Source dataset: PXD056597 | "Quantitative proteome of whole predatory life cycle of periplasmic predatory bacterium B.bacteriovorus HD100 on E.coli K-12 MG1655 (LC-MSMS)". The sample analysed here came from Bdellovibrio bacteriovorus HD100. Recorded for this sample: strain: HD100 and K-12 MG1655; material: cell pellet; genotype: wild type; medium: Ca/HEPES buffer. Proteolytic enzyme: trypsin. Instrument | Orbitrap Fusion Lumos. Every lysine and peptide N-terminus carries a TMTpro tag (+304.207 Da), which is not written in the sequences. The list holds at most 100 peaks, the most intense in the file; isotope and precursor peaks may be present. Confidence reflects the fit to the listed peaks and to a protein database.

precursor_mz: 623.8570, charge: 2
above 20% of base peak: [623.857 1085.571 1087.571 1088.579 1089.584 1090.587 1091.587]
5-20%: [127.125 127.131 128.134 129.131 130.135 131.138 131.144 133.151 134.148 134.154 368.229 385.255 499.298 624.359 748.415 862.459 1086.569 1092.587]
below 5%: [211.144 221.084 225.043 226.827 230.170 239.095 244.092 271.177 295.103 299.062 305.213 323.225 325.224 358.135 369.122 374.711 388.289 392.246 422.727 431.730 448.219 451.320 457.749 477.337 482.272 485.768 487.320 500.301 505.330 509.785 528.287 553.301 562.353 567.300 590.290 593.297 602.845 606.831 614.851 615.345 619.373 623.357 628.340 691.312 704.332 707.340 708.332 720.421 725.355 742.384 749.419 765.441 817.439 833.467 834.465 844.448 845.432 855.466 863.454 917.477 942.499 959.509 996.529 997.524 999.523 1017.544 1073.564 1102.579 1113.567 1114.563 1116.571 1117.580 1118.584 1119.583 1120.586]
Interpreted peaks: reporter at 127.13 | reporter at 127.13 | reporter at 128.13 | reporter at 129.13 | reporter at 130.14 | reporter at 131.14 | reporter at 131.14 | reporter at 133.15 | reporter at 134.15 | reporter at 134.15 | y2-NH3 at 271.18 | intact tag at 305.21 | internal NEN at 358.14 | y3-NH3 at 368.23 | y3 at 385.26 | b1 at 392.25 | a2 at 477.34 | y4-NH3 at 482.27 | b2-H2O at 487.32 | y4 at 499.30 | y4 M+1 at 500.30 | b2 at 505.33 | precursor-H2O++ at 614.85 | precursor-NH3++ at 615.35 | b3 at 619.37 | precursor++ at 623.86 | precursor++ M+1 at 624.36 | y5 at 628.34 | a4 at 720.42 | y6-NH3 at 725.36 | y6 at 742.38 | b4 at 748.42 | b4 M+1 at 749.42 | a5 at 834.47 | b5-H2O at 844.45 | b5-NH3 at 845.43 | y7 at 855.47 | b5 at 862.46 | b6 at 959.51
Assignment: SINENPLR - 99%
Mods: only the fixed ones
Elemental formula: C47[13C]7H92N14[15N]2O17
Monoisotopic mass: 1245.7002 Da
Precursor mass error: -0.6 ppm
Cleavages seen: 6 of 7
Protein: Lysine--tRNA ligase (lysS, Q6MKP9)
Stretches of unproven order: L7-R8